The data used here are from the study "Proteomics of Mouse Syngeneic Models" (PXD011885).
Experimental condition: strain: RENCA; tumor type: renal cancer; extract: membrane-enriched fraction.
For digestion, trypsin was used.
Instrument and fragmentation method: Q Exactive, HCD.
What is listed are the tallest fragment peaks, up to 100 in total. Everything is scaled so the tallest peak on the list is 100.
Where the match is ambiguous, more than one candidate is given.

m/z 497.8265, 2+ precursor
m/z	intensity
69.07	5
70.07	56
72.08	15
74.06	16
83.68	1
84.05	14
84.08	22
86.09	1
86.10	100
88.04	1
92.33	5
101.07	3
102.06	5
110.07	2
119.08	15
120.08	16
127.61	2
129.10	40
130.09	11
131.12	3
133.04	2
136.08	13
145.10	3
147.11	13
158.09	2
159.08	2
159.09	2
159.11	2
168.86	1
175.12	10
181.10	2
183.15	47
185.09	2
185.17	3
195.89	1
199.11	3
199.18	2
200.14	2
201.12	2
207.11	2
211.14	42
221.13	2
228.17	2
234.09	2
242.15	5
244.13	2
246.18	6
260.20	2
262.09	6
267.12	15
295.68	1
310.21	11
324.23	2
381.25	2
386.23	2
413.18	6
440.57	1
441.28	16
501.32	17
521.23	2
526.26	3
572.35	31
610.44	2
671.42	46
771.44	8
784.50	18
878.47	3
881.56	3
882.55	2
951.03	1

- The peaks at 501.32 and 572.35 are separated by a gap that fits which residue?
  The gap equals 71.03 and corresponds to alanine (A), which has a residue mass of 71.04.

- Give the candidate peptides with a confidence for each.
  1. IPIVAGVVAR	99%

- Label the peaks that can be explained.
  m/z 175.12: y1
m/z 501.32: y5
m/z 572.35: y6
m/z 671.42: y7
m/z 784.50: y8
m/z 881.56: y9
m/z 441.28: y9^2
m/z 211.14: b2
m/z 324.23: b3
m/z 158.09: y1-17
m/z 183.15: a2
m/z 310.21: internal-PIV
m/z 381.25: internal-PIVA
m/z 70.07: imm. P
m/z 72.08: imm. V
m/z 86.10: imm. L/I

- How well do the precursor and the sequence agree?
  Compared with the calculated m/z (497.8240), the error amounts to +5.0 ppm.

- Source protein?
  Mitochondrial glutathione transporter SLC25A40 (Slc25a40, Q8BGP6), residues 144 to 153.